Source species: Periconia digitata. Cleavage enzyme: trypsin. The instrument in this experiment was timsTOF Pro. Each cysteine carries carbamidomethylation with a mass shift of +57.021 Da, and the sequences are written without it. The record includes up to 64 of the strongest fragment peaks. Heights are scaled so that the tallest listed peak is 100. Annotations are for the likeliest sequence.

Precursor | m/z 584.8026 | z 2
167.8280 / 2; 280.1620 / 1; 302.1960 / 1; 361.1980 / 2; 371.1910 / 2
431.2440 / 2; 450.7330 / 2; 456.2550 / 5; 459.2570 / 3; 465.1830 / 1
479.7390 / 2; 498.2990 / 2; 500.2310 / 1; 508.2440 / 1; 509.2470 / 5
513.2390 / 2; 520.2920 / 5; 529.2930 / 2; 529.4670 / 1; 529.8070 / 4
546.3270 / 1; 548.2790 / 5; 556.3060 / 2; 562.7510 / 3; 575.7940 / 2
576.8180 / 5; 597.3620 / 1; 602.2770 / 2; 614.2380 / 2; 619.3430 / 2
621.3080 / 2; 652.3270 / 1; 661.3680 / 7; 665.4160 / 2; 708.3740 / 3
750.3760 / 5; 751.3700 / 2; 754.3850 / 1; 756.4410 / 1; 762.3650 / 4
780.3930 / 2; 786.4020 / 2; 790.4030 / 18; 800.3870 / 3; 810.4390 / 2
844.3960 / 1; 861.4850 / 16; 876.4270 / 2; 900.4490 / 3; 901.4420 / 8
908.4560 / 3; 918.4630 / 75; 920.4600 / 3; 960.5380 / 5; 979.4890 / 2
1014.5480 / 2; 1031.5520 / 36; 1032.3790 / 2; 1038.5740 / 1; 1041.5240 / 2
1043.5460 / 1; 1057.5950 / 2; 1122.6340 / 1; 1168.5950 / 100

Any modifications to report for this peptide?
No, nothing to report.

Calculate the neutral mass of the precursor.
The m/z less the proton mass (1.00728), all multiplied by 2, is 1167.591 Da.

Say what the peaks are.
  548.2790 y(4)
  661.3680 y(5) +I
  790.4030 y(6) +E
  918.4630 y(7) +Q
  1031.5520 y(8) +I
  508.2440 b(4)
  750.3760 b(6) +IE
  900.4490 y(7)-H2O
  901.4420 y(7)-NH3
  450.7330 y(7)-H2O++
  1014.5480 y(8)-NH3
  361.1980 b(3)-H2O
  575.7940 precursor-H2O++
  371.1910 IQE internal
  500.2310 QEIE internal

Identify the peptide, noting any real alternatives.
1) HIQEIEMIR (high)

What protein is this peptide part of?
Transcriptional repressor Tup1 N-terminal domain-containing protein (PDIGIT_LOCUS6484, A0A9W4UEJ3), residues 55 to 63.

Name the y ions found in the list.
y4, y5, y6, y7 and y8.